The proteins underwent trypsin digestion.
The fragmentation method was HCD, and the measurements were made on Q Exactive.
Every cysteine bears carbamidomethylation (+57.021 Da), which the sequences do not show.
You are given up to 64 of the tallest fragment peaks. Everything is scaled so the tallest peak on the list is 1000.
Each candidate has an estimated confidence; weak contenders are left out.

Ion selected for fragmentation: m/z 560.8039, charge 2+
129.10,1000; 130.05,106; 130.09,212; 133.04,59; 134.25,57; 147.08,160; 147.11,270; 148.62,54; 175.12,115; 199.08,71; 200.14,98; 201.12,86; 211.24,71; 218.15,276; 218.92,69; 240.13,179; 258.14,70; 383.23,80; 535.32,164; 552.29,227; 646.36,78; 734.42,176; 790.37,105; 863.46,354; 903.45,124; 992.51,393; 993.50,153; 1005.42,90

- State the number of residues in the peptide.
  10 amino acid residues.

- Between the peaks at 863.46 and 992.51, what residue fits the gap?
  The gap equals 129.05 and corresponds to glutamate (E), which has a residue mass of 129.04.

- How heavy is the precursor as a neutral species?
  Evaluating 2 × (m/z − 1.00728) gives 1119.593 Da.

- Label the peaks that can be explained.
  129.10  y1-H2O
130.09  y1-NH3
147.11  y1
200.14  y2-H2O
201.12  y2-NH3
218.15  y2
240.13  b2-H2O
258.14  b2
535.32  y5
552.29  precursor-NH3 2+
646.36  y6-NH3
734.42  y7
790.37  b7
863.46  y8
903.45  b8
992.51  y9

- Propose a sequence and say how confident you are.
  KEEAQGFLAK (99%)

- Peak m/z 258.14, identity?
  The peak at m/z 258.14 is assigned to b2, which represents the first 2 residues (KE), charge 1+.

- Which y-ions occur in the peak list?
  y1, y2, y5, y7, y8 and y9.

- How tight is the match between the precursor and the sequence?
  Expected m/z 560.8035; deviation +0.7 ppm.